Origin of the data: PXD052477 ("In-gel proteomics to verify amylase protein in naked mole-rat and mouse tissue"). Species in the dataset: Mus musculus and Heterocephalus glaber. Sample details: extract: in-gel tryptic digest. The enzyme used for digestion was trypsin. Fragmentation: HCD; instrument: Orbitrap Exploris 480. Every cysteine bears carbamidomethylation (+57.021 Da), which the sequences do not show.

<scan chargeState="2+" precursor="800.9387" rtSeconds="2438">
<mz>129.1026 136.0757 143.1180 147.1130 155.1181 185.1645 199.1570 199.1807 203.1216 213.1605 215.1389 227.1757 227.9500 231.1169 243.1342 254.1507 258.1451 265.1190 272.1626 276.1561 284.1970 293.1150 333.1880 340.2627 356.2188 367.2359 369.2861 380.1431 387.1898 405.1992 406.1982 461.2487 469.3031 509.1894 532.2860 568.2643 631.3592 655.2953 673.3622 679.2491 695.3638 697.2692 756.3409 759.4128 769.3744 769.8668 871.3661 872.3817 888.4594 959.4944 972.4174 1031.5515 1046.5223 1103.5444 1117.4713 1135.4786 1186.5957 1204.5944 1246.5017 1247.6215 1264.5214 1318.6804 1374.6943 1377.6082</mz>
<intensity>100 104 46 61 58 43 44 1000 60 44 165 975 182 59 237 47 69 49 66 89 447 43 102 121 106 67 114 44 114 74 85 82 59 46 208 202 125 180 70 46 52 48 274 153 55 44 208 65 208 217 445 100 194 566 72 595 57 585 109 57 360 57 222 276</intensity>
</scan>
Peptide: LLGLTGSAEQVAQASR, 99%
PTMs: none; Calculated mass: 1599.8580 Da; Error: +3.0 ppm; Matched intensity: 50%; Backbone bonds with an ion: 12 of 15; Organism: Heterocephalus glaber
Assignments: 333.1880 [y3], 461.2487 [y4], 532.2860 [y5], 631.3592 [y6], 759.4128 [y7], 888.4594 [y8], 959.4944 [y9], 1046.5223 [y10], 1103.5444 [y11], 1204.5944 [y12], 1374.6943 [y14], 227.1757 [b2], 284.1970 [b3], 1186.5957 [y12-18], 199.1807 [a2], 215.1389 [int. LT], 254.1507 [int. GLT-18], 272.1626 [int. GLT]